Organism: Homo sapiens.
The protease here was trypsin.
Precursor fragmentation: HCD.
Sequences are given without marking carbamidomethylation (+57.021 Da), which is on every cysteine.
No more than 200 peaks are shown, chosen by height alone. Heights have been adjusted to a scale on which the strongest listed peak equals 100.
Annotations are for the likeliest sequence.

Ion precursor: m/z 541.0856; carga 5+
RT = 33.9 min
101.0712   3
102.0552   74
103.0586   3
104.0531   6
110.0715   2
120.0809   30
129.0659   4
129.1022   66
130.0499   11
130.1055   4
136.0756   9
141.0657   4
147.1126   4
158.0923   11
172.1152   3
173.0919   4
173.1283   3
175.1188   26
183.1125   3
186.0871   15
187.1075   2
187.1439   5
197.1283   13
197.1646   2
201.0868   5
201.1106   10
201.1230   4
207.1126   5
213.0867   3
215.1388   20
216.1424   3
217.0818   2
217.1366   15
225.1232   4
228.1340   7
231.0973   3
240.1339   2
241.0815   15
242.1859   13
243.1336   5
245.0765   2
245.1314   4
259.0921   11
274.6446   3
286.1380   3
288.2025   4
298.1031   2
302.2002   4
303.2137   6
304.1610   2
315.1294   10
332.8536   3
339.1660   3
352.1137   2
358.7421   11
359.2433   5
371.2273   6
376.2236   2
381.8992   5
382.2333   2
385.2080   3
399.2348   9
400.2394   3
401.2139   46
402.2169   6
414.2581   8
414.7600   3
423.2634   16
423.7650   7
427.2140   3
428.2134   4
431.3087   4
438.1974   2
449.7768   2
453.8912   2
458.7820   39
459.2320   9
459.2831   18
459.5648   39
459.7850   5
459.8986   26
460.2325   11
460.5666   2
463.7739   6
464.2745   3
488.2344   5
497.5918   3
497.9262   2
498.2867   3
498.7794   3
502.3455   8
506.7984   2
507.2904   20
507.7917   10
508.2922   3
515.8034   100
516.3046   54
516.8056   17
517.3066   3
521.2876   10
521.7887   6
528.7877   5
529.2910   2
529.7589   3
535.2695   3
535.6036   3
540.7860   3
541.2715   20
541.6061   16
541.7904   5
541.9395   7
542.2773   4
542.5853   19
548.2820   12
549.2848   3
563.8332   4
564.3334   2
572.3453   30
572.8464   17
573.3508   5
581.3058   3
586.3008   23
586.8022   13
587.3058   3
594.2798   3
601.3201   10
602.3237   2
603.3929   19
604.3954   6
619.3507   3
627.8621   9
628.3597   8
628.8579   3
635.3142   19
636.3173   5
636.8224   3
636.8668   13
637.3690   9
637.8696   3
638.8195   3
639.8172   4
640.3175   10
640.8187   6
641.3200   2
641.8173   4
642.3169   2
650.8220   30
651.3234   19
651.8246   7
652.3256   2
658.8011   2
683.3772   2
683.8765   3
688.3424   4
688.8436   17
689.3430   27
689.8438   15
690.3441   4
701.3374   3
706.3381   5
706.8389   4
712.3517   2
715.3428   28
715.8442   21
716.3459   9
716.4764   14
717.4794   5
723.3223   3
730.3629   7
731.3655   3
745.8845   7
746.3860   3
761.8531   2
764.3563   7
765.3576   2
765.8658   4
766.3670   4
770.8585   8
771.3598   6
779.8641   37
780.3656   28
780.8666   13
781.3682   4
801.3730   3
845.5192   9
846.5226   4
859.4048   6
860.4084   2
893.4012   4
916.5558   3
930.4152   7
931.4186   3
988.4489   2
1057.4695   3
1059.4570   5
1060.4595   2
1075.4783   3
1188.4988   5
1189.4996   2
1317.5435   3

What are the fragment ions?
  175.1188 y1
  303.2137 y2
  431.3087 y3
  502.3455 y4
  603.3929 y5
  302.2002 y5 2+
  716.4764 y6
  358.7421 y6 2+
  845.5192 y7
  423.2634 y7 2+
  916.5558 y8
  458.7820 y8 2+
  515.8034 y9 2+
  572.3453 y10 2+
  381.8992 y10 3+
  636.8668 y11 2+
  242.1859 b2
  371.2273 b3
  528.7877 b9 2+
  586.3008 b10 2+
  650.8220 b11 2+
  715.3428 b12 2+
  779.8641 b13 2+
  158.0923 y1-NH3
  414.2581 y7-H2O 2+
  449.7768 y8-H2O 2+
  506.7984 y9-H2O 2+
  507.2904 y9-NH3 2+
  563.8332 y10-NH3 2+
  627.8621 y11-H2O 2+
  706.3381 b12-H2O 2+
  770.8585 b13-H2O 2+
  173.0919 internal TA
  173.1283 internal VT-CO
  183.1125 internal VT-H2O
  186.0871 internal NA
  187.1439 internal LT-CO
  197.1283 internal LT-H2O
  201.0868 internal AE
  201.1230 internal VT
  213.0867 internal TE-H2O
  215.1388 internal LT
  217.0818 internal ED-CO
  225.1232 internal EI-H2O
  228.1340 internal IN
  231.0973 internal TE
  241.0815 internal EE-H2O
  243.1336 internal EI
  245.0765 internal ED
  259.0921 internal EE
  315.1294 internal NAE
  428.2134 internal EINA
  102.0552 immonium E
  103.0586 immonium E iso1
  216.1424 internal LT iso1
  359.2433 y6 2+ iso1
  382.2333 y10 3+ iso1
  414.7600 y7-H2O 2+ iso1
  423.7650 y7 2+ iso1
  459.2831 y8 2+ iso1
  459.7850 y8 2+ iso2
  507.7917 y9-NH3 2+ iso1
  508.2922 y9-NH3 2+ iso2
  516.3046 y9 2+ iso1
  516.8056 y9 2+ iso2
  517.3066 y9 2+ iso3
  529.2910 b9 2+ iso1
  564.3334 y10-NH3 2+ iso1
  572.8464 y10 2+ iso1
  573.3508 y10 2+ iso2
  586.8022 b10 2+ iso1
  587.3058 b10 2+ iso2
  604.3954 y5 iso1
  628.3597 y11-H2O 2+ iso1
  628.8579 y11-H2O 2+ iso2
  637.3690 y11 2+ iso1
  637.8696 y11 2+ iso2
  651.3234 b11 2+ iso1
  651.8246 b11 2+ iso2
  652.3256 b11 2+ iso3
  706.8389 b12-H2O 2+ iso1
  715.8442 b12 2+ iso1
  716.3459 b12 2+ iso2
  717.4794 y6 iso1
  771.3598 b13-H2O 2+ iso1
  780.3656 b13 2+ iso1
  780.8666 b13 2+ iso2
  781.3682 b13 2+ iso3
  846.5226 y7 iso1

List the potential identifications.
{"IKEVTERAEDEEEINAELTAKKR": 0.99}

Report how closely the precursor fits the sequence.
Theoretical m/z = 541.0859, thus error = -0.5 ppm.